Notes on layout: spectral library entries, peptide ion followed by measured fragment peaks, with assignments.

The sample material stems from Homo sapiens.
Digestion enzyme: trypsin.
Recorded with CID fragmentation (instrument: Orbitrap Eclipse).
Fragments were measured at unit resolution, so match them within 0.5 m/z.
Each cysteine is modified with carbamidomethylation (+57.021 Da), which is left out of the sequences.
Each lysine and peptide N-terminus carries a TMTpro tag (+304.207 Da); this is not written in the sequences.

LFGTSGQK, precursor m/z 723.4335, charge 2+
MZ=230.24 abundance=6, MZ=305.23 abundance=9, MZ=390.35 abundance=17 label=a1, MZ=418.28 abundance=50 label=b1, MZ=419.26 abundance=5 label=b1 isotope, MZ=451.25 abundance=29 label=y1
MZ=452.21 abundance=5 label=y1 isotope, MZ=523.19 abundance=6, MZ=531.38 abundance=7, MZ=562.42 abundance=7, MZ=565.33 abundance=25 label=b2, MZ=566.35 abundance=7 label=b2 isotope
MZ=568.40 abundance=18, MZ=576.44 abundance=6, MZ=579.36 abundance=8 label=y2, MZ=606.83 abundance=9, MZ=610.44 abundance=22, MZ=622.39 abundance=12 label=b3
MZ=632.35 abundance=7, MZ=636.42 abundance=16 label=y3, MZ=657.98 abundance=27, MZ=659.23 abundance=7, MZ=663.90 abundance=5, MZ=666.98 abundance=36
MZ=668.17 abundance=5, MZ=669.50 abundance=6, MZ=677.47 abundance=7, MZ=679.36 abundance=16, MZ=682.05 abundance=23, MZ=683.00 abundance=8
MZ=687.23 abundance=5, MZ=687.95 abundance=12, MZ=691.14 abundance=38, MZ=692.08 abundance=17, MZ=693.31 abundance=6, MZ=695.43 abundance=23 label=a4
MZ=697.40 abundance=7, MZ=700.31 abundance=8, MZ=701.25 abundance=20, MZ=702.18 abundance=20, MZ=703.00 abundance=6, MZ=705.47 abundance=32
MZ=706.39 abundance=5, MZ=709.60 abundance=8, MZ=714.61 abundance=33 label=prec-H2O^2, MZ=733.38 abundance=9, MZ=794.67 abundance=5, MZ=810.37 abundance=12 label=b5
MZ=813.64 abundance=13, MZ=814.34 abundance=8, MZ=819.87 abundance=8, MZ=824.39 abundance=8 label=y5, MZ=846.34 abundance=11, MZ=862.33 abundance=5
MZ=863.41 abundance=5 label=y6-H2O, MZ=867.41 abundance=7 label=b6, MZ=881.45 abundance=39 label=y6, MZ=882.46 abundance=9 label=y6 isotope, MZ=886.71 abundance=4, MZ=887.64 abundance=15
MZ=906.66 abundance=8, MZ=909.76 abundance=9, MZ=910.66 abundance=48, MZ=911.71 abundance=100, MZ=912.63 abundance=86, MZ=913.57 abundance=5
MZ=914.52 abundance=8, MZ=921.83 abundance=12, MZ=922.66 abundance=6, MZ=995.57 abundance=20 label=b7, MZ=996.54 abundance=8 label=b7 isotope, MZ=1003.98 abundance=11
MZ=1004.77 abundance=6, MZ=1006.04 abundance=10, MZ=1007.22 abundance=13, MZ=1010.55 abundance=5 label=y7-H2O, MZ=1013.60 abundance=7, MZ=1022.42 abundance=7
MZ=1023.22 abundance=15, MZ=1027.46 abundance=8, MZ=1028.53 abundance=83 label=y7, MZ=1029.51 abundance=17 label=y7 isotope, MZ=1079.29 abundance=5, MZ=1141.63 abundance=9
MZ=1142.56 abundance=5, MZ=1187.51 abundance=5, MZ=1213.53 abundance=8, MZ=1214.56 abundance=6, MZ=1216.63 abundance=20, MZ=1272.65 abundance=7
MZ=1273.70 abundance=6, MZ=1284.63 abundance=34, MZ=1285.65 abundance=55, MZ=1286.67 abundance=39, MZ=1287.66 abundance=31, MZ=1288.71 abundance=49
MZ=1289.71 abundance=51, MZ=1290.66 abundance=70, MZ=1291.67 abundance=61, MZ=1292.65 abundance=14
Confidence: 0.95

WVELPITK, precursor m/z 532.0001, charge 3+
MZ=246.11 abundance=2, MZ=276.88 abundance=2, MZ=312.25 abundance=4, MZ=354.33 abundance=3, MZ=360.12 abundance=2, MZ=372.88 abundance=14 label=y4-H2O^2
MZ=381.76 abundance=100 label=y4^2, MZ=382.39 abundance=40, MZ=388.30 abundance=2, MZ=416.08 abundance=2, MZ=416.96 abundance=18 label=b4^2, MZ=418.28 abundance=9
MZ=419.29 abundance=21, MZ=433.39 abundance=4, MZ=438.46 abundance=12 label=y5^2, MZ=444.64 abundance=20, MZ=450.46 abundance=15, MZ=451.28 abundance=53 label=y1
MZ=452.31 abundance=8 label=y1 isotope, MZ=458.29 abundance=3, MZ=460.33 abundance=3, MZ=461.31 abundance=6, MZ=463.28 abundance=2 label=a1, MZ=464.60 abundance=2
MZ=465.40 abundance=29 label=b5^2, MZ=466.34 abundance=4, MZ=467.43 abundance=5, MZ=472.52 abundance=3, MZ=475.48 abundance=9, MZ=482.51 abundance=10
MZ=483.33 abundance=2, MZ=487.05 abundance=3, MZ=488.34 abundance=83, MZ=489.21 abundance=7, MZ=490.51 abundance=5, MZ=491.31 abundance=3
MZ=492.57 abundance=6, MZ=494.51 abundance=3, MZ=496.93 abundance=4, MZ=497.96 abundance=2, MZ=499.25 abundance=3, MZ=500.18 abundance=3
MZ=502.40 abundance=2, MZ=504.39 abundance=25, MZ=505.86 abundance=30, MZ=506.85 abundance=8, MZ=507.95 abundance=9, MZ=508.99 abundance=2
MZ=510.89 abundance=2, MZ=511.95 abundance=2, MZ=514.19 abundance=10, MZ=515.09 abundance=10, MZ=516.26 abundance=7, MZ=517.09 abundance=2
MZ=518.03 abundance=14, MZ=518.93 abundance=4, MZ=520.12 abundance=15, MZ=521.06 abundance=5, MZ=521.80 abundance=25 label=b6^2, MZ=522.41 abundance=19
MZ=523.47 abundance=7, MZ=550.20 abundance=3, MZ=552.38 abundance=38 label=y2, MZ=553.35 abundance=11 label=y2 isotope, MZ=558.51 abundance=2, MZ=559.54 abundance=7
MZ=563.62 abundance=5, MZ=564.44 abundance=2, MZ=568.46 abundance=4, MZ=571.49 abundance=4, MZ=572.55 abundance=71 label=b7^2, MZ=573.44 abundance=10
MZ=580.33 abundance=3, MZ=610.33 abundance=10, MZ=611.43 abundance=4, MZ=614.41 abundance=3, MZ=615.52 abundance=2, MZ=619.01 abundance=10
MZ=635.78 abundance=4, MZ=636.53 abundance=6, MZ=637.30 abundance=2, MZ=665.43 abundance=5 label=y3, MZ=666.49 abundance=4, MZ=675.49 abundance=38
MZ=683.19 abundance=4, MZ=683.96 abundance=3, MZ=709.60 abundance=4, MZ=719.43 abundance=16 label=b3, MZ=720.35 abundance=7 label=b3 isotope, MZ=721.24 abundance=3
MZ=732.05 abundance=61, MZ=733.12 abundance=4, MZ=758.12 abundance=6, MZ=759.02 abundance=2, MZ=762.49 abundance=18 label=y4, MZ=763.49 abundance=6 label=y4 isotope
MZ=831.52 abundance=3, MZ=832.50 abundance=69 label=b4, MZ=833.50 abundance=32 label=b4 isotope, MZ=834.49 abundance=5
Confidence: 0.99

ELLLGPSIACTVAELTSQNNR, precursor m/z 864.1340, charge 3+
MZ=451.32 abundance=27, MZ=506.17 abundance=13, MZ=523.14 abundance=19, MZ=524.17 abundance=34, MZ=531.34 abundance=21 label=y4, MZ=538.37 abundance=13
MZ=555.41 abundance=13, MZ=564.40 abundance=11, MZ=598.41 abundance=13, MZ=600.09 abundance=22, MZ=601.24 abundance=15, MZ=618.29 abundance=52 label=y5
MZ=619.30 abundance=16 label=y5 isotope, MZ=643.15 abundance=15, MZ=643.80 abundance=12, MZ=652.72 abundance=11, MZ=660.47 abundance=18 label=b3, MZ=676.01 abundance=13
MZ=701.42 abundance=11 label=y6-H2O, MZ=711.43 abundance=11, MZ=719.40 abundance=43 label=y6, MZ=730.38 abundance=15, MZ=751.54 abundance=11, MZ=763.45 abundance=12
MZ=764.70 abundance=13, MZ=771.11 abundance=77 label=b12-H2O^2, MZ=772.21 abundance=13, MZ=773.61 abundance=36 label=b4, MZ=774.61 abundance=13 label=b4 isotope, MZ=779.84 abundance=25
MZ=780.65 abundance=11, MZ=791.36 abundance=13, MZ=795.53 abundance=18, MZ=806.59 abundance=13, MZ=807.72 abundance=19, MZ=810.40 abundance=12
MZ=814.68 abundance=13, MZ=815.55 abundance=37 label=b13^2, MZ=818.69 abundance=11, MZ=820.65 abundance=20, MZ=821.68 abundance=20, MZ=822.87 abundance=12
MZ=828.29 abundance=38, MZ=829.13 abundance=17, MZ=830.50 abundance=23 label=b5, MZ=831.71 abundance=13, MZ=832.56 abundance=16 label=y7 or y15^2, MZ=836.49 abundance=18
MZ=837.45 abundance=14, MZ=839.43 abundance=17, MZ=842.35 abundance=17, MZ=843.43 abundance=16, MZ=845.77 abundance=14, MZ=846.59 abundance=74
MZ=847.84 abundance=20, MZ=852.28 abundance=28, MZ=880.10 abundance=33 label=b14^2, MZ=913.35 abundance=13, MZ=929.76 abundance=11, MZ=932.62 abundance=12
MZ=936.66 abundance=48 label=b15^2, MZ=938.62 abundance=14, MZ=940.94 abundance=12, MZ=942.98 abundance=11, MZ=944.58 abundance=13, MZ=956.68 abundance=12
MZ=958.36 abundance=11, MZ=959.61 abundance=12, MZ=960.79 abundance=12, MZ=961.53 abundance=20 label=y8, MZ=962.63 abundance=13 label=y8 isotope, MZ=963.79 abundance=12
MZ=967.05 abundance=12, MZ=970.24 abundance=20, MZ=975.84 abundance=11, MZ=978.18 abundance=24, MZ=983.29 abundance=11, MZ=984.24 abundance=17
MZ=986.40 abundance=17, MZ=987.20 abundance=100 label=b16^2, MZ=988.35 abundance=14, MZ=991.71 abundance=12, MZ=996.34 abundance=19, MZ=1001.43 abundance=12
MZ=1005.17 abundance=12, MZ=1012.69 abundance=12, MZ=1014.70 abundance=17 label=b7, MZ=1015.60 abundance=11 label=b7 isotope, MZ=1021.72 abundance=33 label=b17-H2O^2, MZ=1026.83 abundance=16
MZ=1032.53 abundance=22 label=y9, MZ=1041.51 abundance=13, MZ=1042.27 abundance=20, MZ=1070.23 abundance=22, MZ=1071.30 abundance=13, MZ=1072.54 abundance=11
MZ=1127.75 abundance=16 label=b8, MZ=1151.70 abundance=19 label=b19^2, MZ=1198.69 abundance=16 label=b9, MZ=1267.74 abundance=14
Confidence: 0.99

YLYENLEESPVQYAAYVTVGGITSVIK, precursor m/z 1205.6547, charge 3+
MZ=451.37 abundance=22 label=y1, MZ=452.30 abundance=4 label=y1 isotope, MZ=564.42 abundance=45 label=y2, MZ=565.39 abundance=14 label=y2 isotope, MZ=628.36 abundance=3, MZ=663.48 abundance=11 label=y3
MZ=664.46 abundance=5 label=y3 isotope, MZ=697.33 abundance=3, MZ=750.48 abundance=15 label=y4, MZ=751.43 abundance=6 label=y4 isotope, MZ=828.49 abundance=3, MZ=851.55 abundance=28 label=y5
MZ=852.54 abundance=15 label=y5 isotope, MZ=859.66 abundance=4, MZ=860.60 abundance=4, MZ=861.48 abundance=3, MZ=964.63 abundance=3 label=y6, MZ=965.67 abundance=3
MZ=967.29 abundance=10 label=b13^2, MZ=968.02 abundance=5, MZ=975.43 abundance=3, MZ=993.61 abundance=2, MZ=994.50 abundance=3, MZ=1002.88 abundance=10 label=b14^2
MZ=1003.64 abundance=5, MZ=1004.61 abundance=3, MZ=1015.69 abundance=3, MZ=1021.73 abundance=18 label=y7, MZ=1022.66 abundance=10 label=y7 isotope, MZ=1023.77 abundance=3
MZ=1038.23 abundance=19 label=b15^2, MZ=1039.19 abundance=12, MZ=1078.66 abundance=24 label=y8, MZ=1079.67 abundance=16 label=y8 isotope, MZ=1080.75 abundance=4, MZ=1088.01 abundance=3
MZ=1100.57 abundance=4 label=b6, MZ=1101.59 abundance=4 label=b6 isotope, MZ=1119.91 abundance=24, MZ=1120.69 abundance=14, MZ=1153.73 abundance=3, MZ=1160.62 abundance=3
MZ=1169.41 abundance=24 label=b17^2, MZ=1170.16 abundance=10, MZ=1170.91 abundance=3, MZ=1172.97 abundance=3, MZ=1174.71 abundance=3, MZ=1177.77 abundance=5 label=y9
MZ=1178.73 abundance=3 label=y9 isotope, MZ=1179.73 abundance=3, MZ=1210.76 abundance=3, MZ=1220.00 abundance=5, MZ=1229.76 abundance=4 label=b7, MZ=1251.77 abundance=3
MZ=1260.49 abundance=100 label=b19-H2O^2, MZ=1261.23 abundance=61, MZ=1262.17 abundance=4, MZ=1269.42 abundance=6, MZ=1270.33 abundance=4, MZ=1278.77 abundance=5 label=y10
MZ=1279.87 abundance=9, MZ=1298.24 abundance=19, MZ=1299.51 abundance=3, MZ=1326.52 abundance=15 label=b21^2, MZ=1327.27 abundance=9, MZ=1358.71 abundance=11 label=b8
MZ=1359.74 abundance=9 label=b8 isotope, MZ=1360.69 abundance=3, MZ=1369.01 abundance=4, MZ=1373.98 abundance=3, MZ=1374.91 abundance=3, MZ=1380.93 abundance=3
MZ=1383.33 abundance=87, MZ=1384.26 abundance=13, MZ=1385.15 abundance=4, MZ=1411.53 abundance=3, MZ=1422.93 abundance=3, MZ=1424.83 abundance=4
MZ=1433.62 abundance=30 label=b23^2, MZ=1434.38 abundance=26, MZ=1435.35 abundance=3, MZ=1445.76 abundance=7 label=b9, MZ=1446.78 abundance=9, MZ=1452.08 abundance=4
MZ=1452.94 abundance=7, MZ=1459.37 abundance=7, MZ=1468.40 abundance=15, MZ=1469.23 abundance=3, MZ=1507.75 abundance=3, MZ=1508.89 abundance=4
MZ=1517.96 abundance=68 label=y25^2, MZ=1518.90 abundance=11, MZ=1527.12 abundance=3, MZ=1583.24 abundance=21 label=b26^2, MZ=1583.98 abundance=26, MZ=1641.85 abundance=3 label=b11
MZ=1642.85 abundance=3 label=b11 isotope, MZ=1770.94 abundance=3, MZ=1933.93 abundance=3, MZ=1935.02 abundance=3
Confidence: 0.99